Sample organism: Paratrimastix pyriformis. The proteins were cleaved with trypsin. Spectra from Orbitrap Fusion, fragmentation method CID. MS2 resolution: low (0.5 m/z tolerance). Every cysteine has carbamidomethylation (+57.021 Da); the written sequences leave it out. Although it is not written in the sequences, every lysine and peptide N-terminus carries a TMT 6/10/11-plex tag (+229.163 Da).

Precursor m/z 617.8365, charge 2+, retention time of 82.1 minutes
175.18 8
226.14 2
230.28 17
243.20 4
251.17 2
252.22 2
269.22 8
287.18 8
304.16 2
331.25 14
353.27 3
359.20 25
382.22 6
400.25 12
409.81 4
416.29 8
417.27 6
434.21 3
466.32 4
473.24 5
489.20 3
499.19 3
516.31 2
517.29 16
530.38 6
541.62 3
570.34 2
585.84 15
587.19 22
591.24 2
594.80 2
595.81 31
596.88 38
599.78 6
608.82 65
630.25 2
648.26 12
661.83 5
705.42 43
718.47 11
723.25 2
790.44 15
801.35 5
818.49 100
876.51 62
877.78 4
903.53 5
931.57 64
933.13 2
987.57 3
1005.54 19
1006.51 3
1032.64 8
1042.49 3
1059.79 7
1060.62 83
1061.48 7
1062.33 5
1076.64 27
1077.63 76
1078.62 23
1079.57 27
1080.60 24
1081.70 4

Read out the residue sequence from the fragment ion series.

For precursor m/z 617.8365 and charge 2+: neutral mass 1233.658 Da.

Beginning at water plus a proton (19.018), read the y ions from the C-terminus:
y1 175.18: +156.16 = R
y2 304.16: +128.98 = E
y3 417.27: +113.11 = L/I
y4 530.38: +113.11 = L/I
y6 718.47: +188.09 = a gap that could be G + M, or S + T
y8 876.51: +158.04 = a gap that could be A + S, or G + T
What is left from the last y ion to MH+: 358.16 = E with the terminal +229.16

Take a proton (1.007) as the start and read the b series from the N-terminus:
b1 359.20: +358.19 = E with the terminal +229.16
b2 416.29: +57.09 = G
b3 517.29: +101.00 = T
b4 648.26: +130.97 = M
b5 705.42: +57.16 = G
b6 818.49: +113.07 = L/I
b7 931.57: +113.08 = L/I
b8 1060.62: +129.05 = E
Mass difference, last b ion to MH+ minus H2O: 156.04 = R

The peptide comes out as EGTMGLLER, calculated mass 1233.659 Da. Caveat: nothing in these steps tells L from I.

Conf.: secure
Peak assignments: 175.18 y1 +R | 304.16 y2 +E | 417.27 y3 +L | 530.38 y4 +L | 718.47 y6 +MG | 876.51 y8 +GT | 359.20 b1 +E | 416.29 b2 +G | 517.29 b3 +T | 648.26 b4 +M | 705.42 b5 +G | 818.49 b6 +L | 931.57 b7 +L | 1060.62 b8 +E | 287.18 y2-NH3 | 400.25 y3-NH3 | 570.34 y5-NH3 | 331.25 a1 | 790.44 a6 | 903.53 a7 | 1032.64 a8 | 608.82 prec-H2O++ | 1061.48 b8 isotope